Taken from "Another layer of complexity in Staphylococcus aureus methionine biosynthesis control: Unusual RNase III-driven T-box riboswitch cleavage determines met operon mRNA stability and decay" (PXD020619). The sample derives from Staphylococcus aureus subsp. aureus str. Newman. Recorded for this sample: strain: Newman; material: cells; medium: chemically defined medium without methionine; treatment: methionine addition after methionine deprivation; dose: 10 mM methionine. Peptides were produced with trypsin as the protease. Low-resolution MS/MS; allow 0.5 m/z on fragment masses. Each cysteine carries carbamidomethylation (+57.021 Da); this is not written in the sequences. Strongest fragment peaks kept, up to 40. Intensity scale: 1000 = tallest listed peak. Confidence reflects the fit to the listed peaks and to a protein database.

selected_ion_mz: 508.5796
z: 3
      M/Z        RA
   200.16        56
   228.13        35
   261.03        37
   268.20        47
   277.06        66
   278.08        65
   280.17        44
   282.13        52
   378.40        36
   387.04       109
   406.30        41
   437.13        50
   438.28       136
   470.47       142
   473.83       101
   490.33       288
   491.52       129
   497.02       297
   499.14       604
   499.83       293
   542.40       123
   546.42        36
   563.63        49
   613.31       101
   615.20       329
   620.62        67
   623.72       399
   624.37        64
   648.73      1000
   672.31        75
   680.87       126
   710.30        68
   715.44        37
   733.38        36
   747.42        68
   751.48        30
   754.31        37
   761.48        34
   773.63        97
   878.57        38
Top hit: YNYTR[Label:13C(6)15N(4)]PSFSENK[Label:13C(6)15N(2)] (0.45) or something else (0.55)
Peak identities: 261.03 is b2-NH3; 542.40 is y9^2 or b4; 623.72 is y10^2; 680.87 is y11^2